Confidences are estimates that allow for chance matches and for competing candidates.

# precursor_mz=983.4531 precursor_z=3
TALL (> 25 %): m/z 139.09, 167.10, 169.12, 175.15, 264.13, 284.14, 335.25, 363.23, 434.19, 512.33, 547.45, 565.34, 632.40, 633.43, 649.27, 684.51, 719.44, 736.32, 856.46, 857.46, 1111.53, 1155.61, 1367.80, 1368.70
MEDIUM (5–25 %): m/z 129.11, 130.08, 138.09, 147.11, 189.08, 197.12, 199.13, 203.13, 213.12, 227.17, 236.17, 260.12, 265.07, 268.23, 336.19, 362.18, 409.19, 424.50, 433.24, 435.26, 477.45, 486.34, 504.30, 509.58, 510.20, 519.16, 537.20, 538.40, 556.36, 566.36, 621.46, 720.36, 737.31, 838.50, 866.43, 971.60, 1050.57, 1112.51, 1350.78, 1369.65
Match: S[Phospho]PPVAMETASTGMAAVPDALDHSPSSTLK - moderate, 75% or SPPVAMETAS[Phospho]TGMAAVPDALDHSPSSTLK - very low, 10% or SPPVAMET[Phospho]ASTGMAAVPDALDHSPSSTLK - very low, 5% or SPPVAMETAST[Phospho]GMAAVPDALDHSPSSTLK - very low, 5%
Protein: Reticulon-1 (Rtn1, Q8K0T0)
Peak identities, assuming the first:
y1-H2O 129.11
y1-NH3 130.08
y1 147.11
b2-H3PO4 167.10
y2 260.12
b3-H3PO4 264.13
y5^2+ 268.23
b3 362.18
b4-H3PO4 363.23
a4 433.24
b5-H3PO4 434.19
y9^2+ 486.34
a5 504.30
y16^3+ 537.20
b6-H3PO4 565.34
y6 632.40
y6 isotope 633.43
y13^2+ 684.51
y7 719.44
y7 isotope 720.36
y8-H2O 838.50
y8 856.46
y8 isotope 857.46
b9-H3PO4 866.43
y9 971.60
b12-H3PO4 1111.53
b12-H3PO4 isotope 1112.51
y11 1155.61
y13 1367.80
y13 isotope 1368.70

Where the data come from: Sample species: Mus musculus. Analysis was carried out on Orbitrap Fusion Lumos. Fragment m/z values are accurate only to about 0.5.